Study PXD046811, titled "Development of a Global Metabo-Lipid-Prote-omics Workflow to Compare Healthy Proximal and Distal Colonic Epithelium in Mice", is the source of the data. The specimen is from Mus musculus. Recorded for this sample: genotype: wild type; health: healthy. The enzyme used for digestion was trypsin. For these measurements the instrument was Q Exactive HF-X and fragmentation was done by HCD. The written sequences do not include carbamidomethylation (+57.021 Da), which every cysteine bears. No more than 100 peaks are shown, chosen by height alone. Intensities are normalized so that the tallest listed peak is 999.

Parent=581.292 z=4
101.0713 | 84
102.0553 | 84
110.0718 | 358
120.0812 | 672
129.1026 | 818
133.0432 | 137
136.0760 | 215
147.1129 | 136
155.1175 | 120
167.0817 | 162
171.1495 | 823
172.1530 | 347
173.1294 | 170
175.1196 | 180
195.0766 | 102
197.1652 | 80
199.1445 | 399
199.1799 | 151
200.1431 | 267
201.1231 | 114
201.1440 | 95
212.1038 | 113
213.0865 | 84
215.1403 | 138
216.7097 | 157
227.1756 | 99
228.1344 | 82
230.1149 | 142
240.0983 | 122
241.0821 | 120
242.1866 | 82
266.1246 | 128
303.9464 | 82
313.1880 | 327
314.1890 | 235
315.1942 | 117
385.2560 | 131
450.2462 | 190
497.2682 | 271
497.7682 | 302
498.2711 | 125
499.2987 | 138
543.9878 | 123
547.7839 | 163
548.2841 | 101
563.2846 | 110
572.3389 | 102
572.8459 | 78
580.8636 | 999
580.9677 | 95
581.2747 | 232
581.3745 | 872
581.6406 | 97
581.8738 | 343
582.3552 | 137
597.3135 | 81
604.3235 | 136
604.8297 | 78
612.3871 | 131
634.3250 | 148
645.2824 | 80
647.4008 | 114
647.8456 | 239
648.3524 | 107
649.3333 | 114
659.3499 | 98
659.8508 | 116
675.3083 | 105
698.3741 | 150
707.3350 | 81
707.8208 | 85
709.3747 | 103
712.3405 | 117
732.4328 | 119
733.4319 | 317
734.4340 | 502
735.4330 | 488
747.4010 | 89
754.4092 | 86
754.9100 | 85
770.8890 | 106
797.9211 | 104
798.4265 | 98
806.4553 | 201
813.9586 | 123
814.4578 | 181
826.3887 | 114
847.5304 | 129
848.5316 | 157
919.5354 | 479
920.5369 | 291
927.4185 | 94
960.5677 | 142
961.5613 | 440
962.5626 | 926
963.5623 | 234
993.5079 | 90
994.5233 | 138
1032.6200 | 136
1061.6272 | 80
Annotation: 175.12 y1 +R | 385.26 y3 +PI | 499.30 y4 +N | 612.39 y5 +L | 993.51 y8 +DEH | 497.27 y8^2+ | 547.78 y9^2+ +T | 604.32 y10^2+ +L | 647.85 y11^2+ +S | 698.37 y12^2+ +T | 266.12 b2 +HQ | 450.25 b4 +AI | 597.31 b5 +F | 712.34 b6 +D | 826.39 b7 +N | 927.42 b8 +T | 313.19 internal-QAI | 101.07 imm. Q | 102.06 imm. E | 110.07 imm. H | 120.08 imm. F | 497.77 y8^2+ isotope | 498.27 y8^2+ 2nd isotope | 548.28 y9^2+ isotope | 604.83 y10^2+ isotope | 648.35 y11^2+ isotope
Suggested sequence: HQAIFDNTTSLTDEHLNPIR
Confidence in the match: very high, 99%
Not ruled out: -
Modified residues: none; Formula: C100H156N30O34; Matched intensity: 23%; Bond coverage: 14 of 19; Protein: Receptor-interacting serine/threonine-protein kinase 1 (Ripk1, Q60855); Position in protein: 557-576; Neutral mass: 2321.139 Da; Order taken from the database: H1-Q2, A3-I4, D13-H15, P18-I19